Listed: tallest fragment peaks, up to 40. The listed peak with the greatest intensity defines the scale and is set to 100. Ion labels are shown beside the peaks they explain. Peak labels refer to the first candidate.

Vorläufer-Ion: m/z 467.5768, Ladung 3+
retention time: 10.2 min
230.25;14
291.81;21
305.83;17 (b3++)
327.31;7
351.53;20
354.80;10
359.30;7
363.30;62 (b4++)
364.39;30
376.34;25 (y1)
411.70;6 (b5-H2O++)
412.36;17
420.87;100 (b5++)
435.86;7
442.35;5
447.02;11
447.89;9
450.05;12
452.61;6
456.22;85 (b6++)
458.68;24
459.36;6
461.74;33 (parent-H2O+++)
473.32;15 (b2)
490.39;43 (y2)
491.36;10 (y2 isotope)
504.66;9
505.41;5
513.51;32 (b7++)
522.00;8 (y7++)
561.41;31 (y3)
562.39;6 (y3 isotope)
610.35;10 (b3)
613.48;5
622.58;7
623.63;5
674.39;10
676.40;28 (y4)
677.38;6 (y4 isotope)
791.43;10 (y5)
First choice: [TMT6plex]-ENHDDANK[TMT6plex]
Confidence: confident, 99%
PTMs: a TMT 6/10/11-plex tag on the N-terminus and a TMT 6/10/11-plex tag on K8
Molecular formula: C52[13C]8H95N15[15N]2O21
Theoretical neutral mass: 1399.7098 Da
Matched intensity: 68%
Bonds covered: 7 of 7
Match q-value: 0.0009
Source protein: Protein prune homolog 2 (Prune2, Q52KR3)
Location: 1562-1569
Species: Mus musculus
Residues whose order the peaks leave open: none

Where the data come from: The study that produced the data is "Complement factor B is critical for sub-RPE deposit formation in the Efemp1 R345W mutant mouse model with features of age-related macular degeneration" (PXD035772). The analysed material came from Mus musculus. Whole eyes minus lens; reduction, alkylation, ethanol-chloroform precipitation, trypsin digestion, TMT11 labelling, pooled, high-pH reversed-phase fractionation into 12 fractions, SPS-MS3 on Orbitrap Fusion Lumos. The proteins underwent trypsin digestion. The instrument was Orbitrap Fusion Lumos, and the fragmentation method was CID. Fragment tolerance: 0.5 m/z.